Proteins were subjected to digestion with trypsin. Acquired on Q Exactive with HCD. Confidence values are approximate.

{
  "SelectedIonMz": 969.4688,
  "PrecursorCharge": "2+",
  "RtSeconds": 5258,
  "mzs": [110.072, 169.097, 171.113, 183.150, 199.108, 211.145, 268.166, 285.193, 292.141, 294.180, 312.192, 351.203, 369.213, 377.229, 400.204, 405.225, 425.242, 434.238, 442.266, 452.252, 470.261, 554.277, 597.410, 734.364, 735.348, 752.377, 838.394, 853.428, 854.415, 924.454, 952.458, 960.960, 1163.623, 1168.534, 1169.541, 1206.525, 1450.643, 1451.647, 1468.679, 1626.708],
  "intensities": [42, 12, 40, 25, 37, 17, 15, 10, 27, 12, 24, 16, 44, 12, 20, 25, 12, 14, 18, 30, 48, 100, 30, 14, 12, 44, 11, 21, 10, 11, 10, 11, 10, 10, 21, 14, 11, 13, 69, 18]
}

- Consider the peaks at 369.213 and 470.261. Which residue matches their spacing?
  Between the peaks lies a gap of 101.048, matching threonine (T), for which the residue mass is 101.048.

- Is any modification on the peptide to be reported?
  None.

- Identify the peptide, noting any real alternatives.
  TPIGTPAMNMATPTPGHIM
Posterior probability: 99%

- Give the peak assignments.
  110.07 [immonium H], 169.10 [int. PA], 171.11 [a2], 183.15 [int. PI-CO], 199.11 [b2], 211.15 [int. PI], 268.17 [int. PIG], 292.14 [int. PGH], 294.18 [b3-H2O], 312.19 [b3], 351.20 [b4-H2O], 369.21 [b4], 400.20 [y3], 405.23 [int. PGHI], 442.27 [a5], 452.25 [b5-H2O], 470.26 [b5], 554.28 [y5], 734.36 [y7-H2O], 752.38 [y7], 838.39 [b17^2+], 853.43 [y8], 924.45 [y9], 960.96 [precursor-NH3^2+], 1169.54 [y11], 1451.65 [y14-NH3], 1468.68 [y14]

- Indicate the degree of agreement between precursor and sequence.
  We calculate m/z 969.4677, so the error is +1.1 ppm.

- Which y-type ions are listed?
  y3, y5, y7, y8, y9, y11 and y14.

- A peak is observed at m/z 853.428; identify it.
  m/z 853.428 = y8; the last 8 residues (TPTPGHIM), charge 1+.

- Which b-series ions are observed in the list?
  b2, b3, b4, b5 and b17.